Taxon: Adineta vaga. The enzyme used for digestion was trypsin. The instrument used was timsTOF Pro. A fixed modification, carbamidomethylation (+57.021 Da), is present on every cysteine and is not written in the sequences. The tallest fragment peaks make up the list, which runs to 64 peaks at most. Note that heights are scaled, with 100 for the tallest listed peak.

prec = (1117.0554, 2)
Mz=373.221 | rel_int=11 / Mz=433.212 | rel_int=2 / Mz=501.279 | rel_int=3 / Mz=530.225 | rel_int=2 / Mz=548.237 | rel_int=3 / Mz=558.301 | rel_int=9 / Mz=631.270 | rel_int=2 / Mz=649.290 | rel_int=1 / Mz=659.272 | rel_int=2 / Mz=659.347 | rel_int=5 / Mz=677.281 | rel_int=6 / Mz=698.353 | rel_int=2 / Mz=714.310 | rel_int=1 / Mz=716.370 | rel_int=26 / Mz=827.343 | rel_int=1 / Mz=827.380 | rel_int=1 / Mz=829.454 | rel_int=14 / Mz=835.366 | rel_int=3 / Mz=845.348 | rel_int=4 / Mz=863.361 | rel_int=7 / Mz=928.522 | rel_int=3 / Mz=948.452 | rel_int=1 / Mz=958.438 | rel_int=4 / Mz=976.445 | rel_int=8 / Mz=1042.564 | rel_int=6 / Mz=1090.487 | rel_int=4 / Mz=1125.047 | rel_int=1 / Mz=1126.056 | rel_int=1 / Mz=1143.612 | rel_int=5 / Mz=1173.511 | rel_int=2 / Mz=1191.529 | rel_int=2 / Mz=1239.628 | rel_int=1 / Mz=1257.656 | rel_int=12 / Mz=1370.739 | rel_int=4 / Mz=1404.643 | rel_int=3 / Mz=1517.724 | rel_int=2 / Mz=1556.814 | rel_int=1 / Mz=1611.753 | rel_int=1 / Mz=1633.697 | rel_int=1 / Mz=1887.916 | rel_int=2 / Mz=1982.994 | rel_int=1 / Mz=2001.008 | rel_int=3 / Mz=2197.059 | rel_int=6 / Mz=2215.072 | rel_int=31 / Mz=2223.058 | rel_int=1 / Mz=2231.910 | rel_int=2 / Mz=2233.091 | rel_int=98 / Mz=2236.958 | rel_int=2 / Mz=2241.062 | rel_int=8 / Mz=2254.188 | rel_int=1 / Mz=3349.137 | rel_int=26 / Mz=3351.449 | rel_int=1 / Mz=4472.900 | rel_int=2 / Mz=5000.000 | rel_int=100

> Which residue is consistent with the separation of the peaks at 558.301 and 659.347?
The gap is 101.046, which matches threonine (T), residue mass 101.048.

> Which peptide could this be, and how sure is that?
MTLSDEWLNTNVLGTGQPTR
Confidence in the match: very high
Lower-ranked matches: none close

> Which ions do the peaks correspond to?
[(2233.091, "parent"), (716.370, "y7"), (829.454, "y8"), (1257.656, "y12"), (373.221, "y3"), (558.301, "y5"), (976.445, "b8"), (863.361, "b7"), (1042.564, "y10"), (677.281, "b6"), (659.347, "y6"), (1143.612, "y11"), (1370.739, "y13"), (845.348, "b7-H2O"), (958.438, "b8-H2O"), (1090.487, "b9"), (928.522, "y9"), (2001.008, "y18"), (548.237, "b5"), (835.366, "a7"), (501.279, "y4"), (1404.643, "b12"), (659.272, "b6-H2O"), (1191.529, "b10"), (530.225, "b5-H2O"), (1517.724, "b13"), (698.353, "y7-H2O"), (433.212, "b4"), (1887.916, "y17"), (649.290, "a6"), (1982.994, "y18-H2O"), (1556.814, "y14"), (948.452, "a8")]

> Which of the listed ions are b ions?
b4, b5, b6, b7, b8, b9, b10, b12 and b13.

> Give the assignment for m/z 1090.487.
The signal at m/z 1090.487 is annotated b9: the first 9 residues (MTLSDEWLN), charge 1+.

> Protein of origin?
Sodefrin repeats A (B3VZZ2), residues 1175 to 1194.

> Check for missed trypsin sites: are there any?
Count: 0.